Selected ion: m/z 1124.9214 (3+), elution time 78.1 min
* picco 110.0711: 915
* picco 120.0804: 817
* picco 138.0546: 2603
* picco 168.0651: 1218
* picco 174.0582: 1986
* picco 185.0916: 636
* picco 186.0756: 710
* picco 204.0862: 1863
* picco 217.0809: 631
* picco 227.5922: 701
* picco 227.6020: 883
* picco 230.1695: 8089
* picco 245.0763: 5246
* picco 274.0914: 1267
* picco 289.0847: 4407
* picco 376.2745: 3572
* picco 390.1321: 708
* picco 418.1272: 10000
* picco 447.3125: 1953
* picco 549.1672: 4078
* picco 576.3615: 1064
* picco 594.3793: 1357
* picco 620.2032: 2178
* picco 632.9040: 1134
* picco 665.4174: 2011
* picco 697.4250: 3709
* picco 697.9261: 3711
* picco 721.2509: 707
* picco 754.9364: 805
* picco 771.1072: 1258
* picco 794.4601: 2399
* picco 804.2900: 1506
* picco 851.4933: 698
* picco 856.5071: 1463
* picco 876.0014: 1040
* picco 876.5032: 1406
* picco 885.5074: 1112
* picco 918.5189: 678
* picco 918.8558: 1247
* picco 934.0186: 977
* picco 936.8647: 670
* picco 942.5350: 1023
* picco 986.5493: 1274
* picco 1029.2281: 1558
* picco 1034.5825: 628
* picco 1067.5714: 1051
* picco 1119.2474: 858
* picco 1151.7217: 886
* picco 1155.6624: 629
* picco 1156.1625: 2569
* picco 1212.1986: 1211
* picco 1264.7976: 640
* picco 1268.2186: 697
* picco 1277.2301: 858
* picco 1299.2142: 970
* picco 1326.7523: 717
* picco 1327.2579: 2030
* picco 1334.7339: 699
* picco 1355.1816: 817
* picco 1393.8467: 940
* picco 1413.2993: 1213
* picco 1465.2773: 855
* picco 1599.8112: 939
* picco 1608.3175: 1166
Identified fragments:
120.0804,F immonium
174.0582,b1
217.0809,internal-DE-CO
230.1695,cleaved tag
245.0763,internal-DE
289.0847,b2
376.2745,y1
390.1321,a3
418.1272,b3
447.3125,y2
549.1672,b4
576.3615,y6++
594.3793,y3
620.2032,b5
632.9040,y7++
665.4174,y4
697.4250,y8++
697.9261,y8++ M+1
721.2509,b6
754.9364,y9++
794.4601,y5
804.2900,b7-H2O
876.0014,y11++
876.5032,y11++ M+1
1119.2474,prec-NH3+++
1151.7217,y6
1155.6624,y14++
1212.1986,y15++
1264.7976,y7
1326.7523,y17++
1327.2579,y17++ M+1
1393.8467,y8
ID: (ac)-MDEMATTQISK(tmt)DELDELK(tmt)EAFAK(tmt) (near certain)
Explained intensity: 67% | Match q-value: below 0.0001 | Species: Mus musculus | Residues whose order the peaks leave open: T7-Q8, S10-D12, E13-L14

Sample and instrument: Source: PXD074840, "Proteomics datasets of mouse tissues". Derived from Mus musculus. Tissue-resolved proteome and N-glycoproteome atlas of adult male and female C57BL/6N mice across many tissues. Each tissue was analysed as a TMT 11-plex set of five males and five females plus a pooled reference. Tissue lysis in RIPA, acetone precipitation, trypsin digestion, TMT11plex labelling, ZIC-HILIC glycopeptide enrichment; Vanquish Neo nanoLC, Orbitrap Exploris 240, DDA stepped HCD. Experimental condition: strain: C57BL/6N; sex: male and female mixed in TMT set. Proteolysis: trypsin. Acquired on Orbitrap Exploris 240 with HCD.